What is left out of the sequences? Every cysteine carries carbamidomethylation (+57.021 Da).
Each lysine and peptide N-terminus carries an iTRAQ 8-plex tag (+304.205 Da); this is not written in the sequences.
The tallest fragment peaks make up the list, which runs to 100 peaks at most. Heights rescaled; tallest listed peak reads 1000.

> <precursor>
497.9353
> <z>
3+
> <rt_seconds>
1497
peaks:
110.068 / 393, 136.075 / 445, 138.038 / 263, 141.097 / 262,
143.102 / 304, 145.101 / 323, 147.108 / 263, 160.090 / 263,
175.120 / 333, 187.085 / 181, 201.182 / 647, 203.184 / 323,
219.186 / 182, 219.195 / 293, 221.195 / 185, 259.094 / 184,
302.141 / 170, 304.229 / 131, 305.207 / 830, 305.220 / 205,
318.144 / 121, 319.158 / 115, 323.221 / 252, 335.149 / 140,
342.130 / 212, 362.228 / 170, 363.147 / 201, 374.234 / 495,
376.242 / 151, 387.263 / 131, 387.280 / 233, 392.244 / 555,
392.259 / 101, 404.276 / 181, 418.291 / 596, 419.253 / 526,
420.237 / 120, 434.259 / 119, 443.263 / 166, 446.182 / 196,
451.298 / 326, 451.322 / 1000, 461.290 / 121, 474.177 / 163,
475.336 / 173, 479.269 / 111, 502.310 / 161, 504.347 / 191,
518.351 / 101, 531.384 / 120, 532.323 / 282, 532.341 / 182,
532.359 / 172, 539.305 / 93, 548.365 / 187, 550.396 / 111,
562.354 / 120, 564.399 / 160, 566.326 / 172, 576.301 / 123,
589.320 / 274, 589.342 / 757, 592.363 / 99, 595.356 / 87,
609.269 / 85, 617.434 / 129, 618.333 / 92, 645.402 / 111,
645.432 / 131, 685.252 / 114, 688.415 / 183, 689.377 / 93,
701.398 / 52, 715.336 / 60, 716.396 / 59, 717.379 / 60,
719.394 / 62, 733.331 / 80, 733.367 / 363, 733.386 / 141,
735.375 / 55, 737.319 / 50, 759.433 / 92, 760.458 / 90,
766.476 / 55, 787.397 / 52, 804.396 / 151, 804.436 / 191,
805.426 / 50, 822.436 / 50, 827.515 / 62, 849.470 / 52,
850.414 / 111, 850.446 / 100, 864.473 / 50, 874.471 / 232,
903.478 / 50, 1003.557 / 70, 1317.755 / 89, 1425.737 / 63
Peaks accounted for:
| m/z | ion |
|---|---|
| 175.120 | y1 |
| 589.320 | y5 |
| 759.433 | y7 |
| 874.471 | y8 |
| 392.244 | b1 |
| 618.333 | b3 |
| 733.367 | b4 |
| 804.396 | b5 |
| 903.478 | b6 |
Top candidate: SPEDAVSDVLR
Assignment confidence: high, 90%
Modifications: only the fixed ones; Molecular formula: C56[13C]7H106N17[15N]O23; Precursor error: -2.9 ppm; Share of listed intensity explained: 11%; Backbone bonds with an ion: 6 of 10; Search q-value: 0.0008; Residues the ladder does not order: P2-E3, S7-L10

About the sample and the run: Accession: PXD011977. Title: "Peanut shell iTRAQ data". Species: Arachis hypogaea. Enzymatic digestion was performed using trypsin. The experiment used TripleTOF 5600 as its mass spectrometer.